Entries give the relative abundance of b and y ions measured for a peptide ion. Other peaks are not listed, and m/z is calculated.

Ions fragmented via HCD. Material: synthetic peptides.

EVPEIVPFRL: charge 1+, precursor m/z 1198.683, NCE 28
326.1711 → 0.118 = b3
455.2137 → 0.058 = b4
532.3242 → 0.310 = y4
568.2977 → 0.298 = b5
631.3926 → 0.161 = y5
667.3661 → 0.191 = b6
744.4767 → 0.833 = y6
970.5720 → 0.253 = y8
1067.5884 → 0.442 = b9
1069.6405 → 1.000 = y9

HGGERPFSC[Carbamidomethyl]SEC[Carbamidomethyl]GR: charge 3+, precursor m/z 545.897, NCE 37
175.1190 → 0.058 = y1
195.0876 → 0.103 = b2
232.1404 → 0.022 = y2
252.1091 → 0.009 = b3
269.1300 → 0.036 = b5 2+
317.6564 → 0.002 = b6 2+
381.1517 → 0.015 = b4
384.6418 → 0.003 = y6 2+
391.1906 → 0.006 = b7 2+
392.1711 → 0.083 = y3
434.7067 → 0.009 = b8 2+
514.7220 → 0.018 = b9 2+
521.2137 → 0.038 = y4
537.2528 → 0.010 = b5
550.2184 → 0.038 = y9 2+
558.2380 → 0.022 = b10 2+
608.2457 → 0.069 = y5
622.7593 → 0.029 = b11 2+
628.2690 → 0.060 = y10 2+
692.7903 → 0.013 = y11 2+
702.7746 → 0.006 = b12 2+
721.3010 → 0.151 = y12 2+
749.8117 → 1.000 = y13 2+
768.2763 → 0.057 = y6
781.3740 → 0.003 = b7
855.3083 → 0.096 = y7
1002.3768 → 0.033 = y8
1099.4296 → 0.166 = y9
1115.4688 → 0.004 = b10

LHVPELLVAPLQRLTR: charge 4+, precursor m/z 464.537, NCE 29
175.1190 → 0.034 = y1
251.1503 → 0.073 = b2
295.1873 → 0.054 = y7 3+
350.2187 → 0.205 = b3
393.7509 → 0.018 = y6 2+
401.7447 → 0.013 = b7 2+
442.2773 → 0.392 = y7 2+
477.7958 → 0.565 = y8 2+
527.3276 → 1.000 = b14 3+
527.3300 → 1.000 = y9 2+
576.3140 → 0.159 = b5
583.8720 → 0.310 = y10 2+
640.4141 → 0.051 = y11 2+
689.3981 → 0.303 = b6
802.4822 → 0.128 = b7

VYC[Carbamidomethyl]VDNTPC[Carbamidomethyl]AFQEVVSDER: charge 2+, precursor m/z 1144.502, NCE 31
175.1190 → 0.073 = y1
263.1390 → 0.104 = b2
304.1616 → 0.254 = y2
419.1885 → 0.062 = y3
423.1697 → 0.300 = b3
506.2205 → 0.323 = y4
522.2381 → 0.026 = b4
605.2889 → 0.243 = y5
637.2650 → 0.028 = b5
704.3574 → 0.125 = y6
718.8274 → 0.040 = y12 2+
751.3079 → 0.022 = b6
833.4000 → 0.094 = y7
852.3557 → 0.100 = b7
961.4585 → 0.132 = y8
1108.5270 → 0.152 = y9
1179.5641 → 0.083 = y10
1339.5947 → 0.076 = y11
1436.6475 → 1.000 = y12
1537.6952 → 0.108 = y13
1651.7380 → 0.075 = y14
1766.7650 → 0.112 = y15
1865.8334 → 0.041 = y16

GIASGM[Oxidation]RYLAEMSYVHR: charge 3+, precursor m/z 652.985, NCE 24
171.1128 → 0.292 = b2
175.1190 → 0.057 = y1
242.1499 → 0.093 = b3
312.1779 → 0.068 = y2
329.1819 → 0.064 = b4
331.1745 → 0.060 = y5 2+
461.2160 → 0.096 = y7 2+
483.2473 → 0.078 = b9 2+
518.7659 → 0.098 = b10 2+
574.3096 → 0.188 = y4
583.2872 → 0.293 = b11 2+
661.3416 → 0.311 = y5
773.8550 → 0.459 = b14 2+
792.3821 → 0.306 = y6
814.8872 → 0.255 = y13 2+
823.3893 → 0.105 = b15 2+
858.4033 → 0.594 = y14 2+
893.9218 → 1.000 = y15 2+
921.4247 → 0.287 = y7
992.4619 → 0.087 = y8